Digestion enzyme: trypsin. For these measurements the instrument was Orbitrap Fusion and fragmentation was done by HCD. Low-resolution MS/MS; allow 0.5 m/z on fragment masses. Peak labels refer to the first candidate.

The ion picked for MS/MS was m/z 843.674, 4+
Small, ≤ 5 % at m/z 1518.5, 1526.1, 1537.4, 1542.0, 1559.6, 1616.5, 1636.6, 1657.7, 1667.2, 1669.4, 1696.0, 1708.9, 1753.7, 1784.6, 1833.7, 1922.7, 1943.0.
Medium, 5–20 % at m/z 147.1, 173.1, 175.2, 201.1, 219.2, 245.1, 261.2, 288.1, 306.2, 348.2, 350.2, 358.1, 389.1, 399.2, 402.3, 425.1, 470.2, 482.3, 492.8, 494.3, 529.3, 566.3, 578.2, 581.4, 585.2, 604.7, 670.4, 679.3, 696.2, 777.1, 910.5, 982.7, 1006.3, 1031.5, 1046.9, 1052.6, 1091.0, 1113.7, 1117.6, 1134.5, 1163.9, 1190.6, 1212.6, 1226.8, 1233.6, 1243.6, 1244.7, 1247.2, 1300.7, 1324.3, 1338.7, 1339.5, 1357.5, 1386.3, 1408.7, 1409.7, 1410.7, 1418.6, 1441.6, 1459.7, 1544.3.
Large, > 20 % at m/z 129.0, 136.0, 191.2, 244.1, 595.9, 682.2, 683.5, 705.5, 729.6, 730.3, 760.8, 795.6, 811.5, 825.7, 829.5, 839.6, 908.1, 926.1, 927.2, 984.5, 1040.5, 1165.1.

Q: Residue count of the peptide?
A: 31 residues in total.

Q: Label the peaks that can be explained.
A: y1 +R = 175.2, y2 +L = 288.1, y3 +T = 389.1, y5 +PV = 585.2, y6 +P = 682.2, y9 +SSK = 984.5, y9²⁺ = 492.8, y12 +STA = 1243.6, y13 +N = 1357.5, y14²⁺ +T = 730.3, y15²⁺ +M = 795.6, y18²⁺ +SSS = 926.1, y19²⁺ +I = 982.7, y20²⁺ +D = 1040.5, b2 +AF = 219.2, b3 +S = 306.2, b5 +M[+15.9949]I = 566.3, b12 = 1408.7, y4-H2O = 470.2, y14-NH3 = 1441.6, y23-H2O³⁺ = 811.5, a4 = 425.1, b6 or y13²⁺ = 679.3, y12 iso1 = 1244.7

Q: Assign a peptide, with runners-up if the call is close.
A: AFSM[+15.9949]IIDKLEEDISSSMTNSTASSKPPVTLR [0.99]

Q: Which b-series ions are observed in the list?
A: b2, b3, b5 and b12.

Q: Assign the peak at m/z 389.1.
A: The signal at m/z 389.1 corresponds to y3, namely the last 3 residues (TLR), charge 1+.